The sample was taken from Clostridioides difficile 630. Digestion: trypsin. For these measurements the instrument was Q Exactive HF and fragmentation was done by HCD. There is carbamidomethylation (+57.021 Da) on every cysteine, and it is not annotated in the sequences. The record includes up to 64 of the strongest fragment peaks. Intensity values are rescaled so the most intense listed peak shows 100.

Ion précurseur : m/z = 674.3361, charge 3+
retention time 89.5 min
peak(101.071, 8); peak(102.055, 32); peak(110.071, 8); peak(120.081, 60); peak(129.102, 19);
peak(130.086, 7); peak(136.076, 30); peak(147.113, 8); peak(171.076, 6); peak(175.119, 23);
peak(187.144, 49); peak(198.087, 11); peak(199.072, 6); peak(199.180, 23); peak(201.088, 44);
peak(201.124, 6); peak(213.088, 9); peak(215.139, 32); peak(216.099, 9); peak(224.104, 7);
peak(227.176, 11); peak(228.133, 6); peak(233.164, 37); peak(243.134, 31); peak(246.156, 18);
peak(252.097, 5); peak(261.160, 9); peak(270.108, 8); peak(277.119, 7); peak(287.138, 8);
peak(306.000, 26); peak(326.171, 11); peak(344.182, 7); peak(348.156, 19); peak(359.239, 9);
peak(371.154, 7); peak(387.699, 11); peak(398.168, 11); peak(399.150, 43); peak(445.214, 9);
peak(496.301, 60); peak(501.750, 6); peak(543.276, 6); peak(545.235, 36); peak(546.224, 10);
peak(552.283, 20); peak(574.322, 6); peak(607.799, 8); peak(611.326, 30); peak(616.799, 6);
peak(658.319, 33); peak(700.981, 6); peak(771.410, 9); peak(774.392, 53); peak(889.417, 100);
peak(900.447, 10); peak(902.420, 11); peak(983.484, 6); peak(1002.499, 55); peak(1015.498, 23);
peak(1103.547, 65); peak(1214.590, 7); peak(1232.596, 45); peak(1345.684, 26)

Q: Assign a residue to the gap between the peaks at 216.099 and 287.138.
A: For a gap of 71.039, the match is alanine (A), with residue mass 71.037.

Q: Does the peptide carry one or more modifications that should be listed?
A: No, there is none to report.

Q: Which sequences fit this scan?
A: QSAEFILETIDYDHIAR (prob. 0.99)

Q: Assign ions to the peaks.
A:
889.42 → y7
1103.55 → y9
120.08 → imm(F)
496.30 → y4
1002.50 → y8
774.39 → y6
187.14 → internal TI-CO
1232.60 → y10
201.09 → internal AE
399.15 → b4-NH3
233.16 → internal FI-CO
545.24 → b5-H2O
658.32 → b6-H2O
102.06 → imm(E)
215.14 → internal TI
243.13 → internal LE
136.08 → imm(Y)
611.33 → y5
1345.68 → y11
199.18 → internal IL-CO
175.12 → y1
552.28 → y9++
348.16 → internal AEF
246.16 → y2
227.18 → internal IL
398.17 → b4-H2O
198.09 → b2-H2O
326.17 → internal LET-H2O
387.70 → y6++
900.45 → b8-H2O
546.22 → b5-NH3
445.21 → y7++
216.10 → b2
261.16 → internal FI
771.41 → b7-H2O
359.24 → y3
101.07 → a1
110.07 → imm(H)
287.14 → b3
607.80 → y10-H2O++
270.11 → b3-NH3
344.18 → internal LET
1214.59 → y10-H2O
277.12 → internal EF
501.75 → y8++
543.28 → y9-H2O++
199.07 → b2-NH3
616.80 → y10++

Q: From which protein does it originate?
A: L-threonine dehydratase catabolic TdcB (tdcB, Q182J9), residues 374 to 390.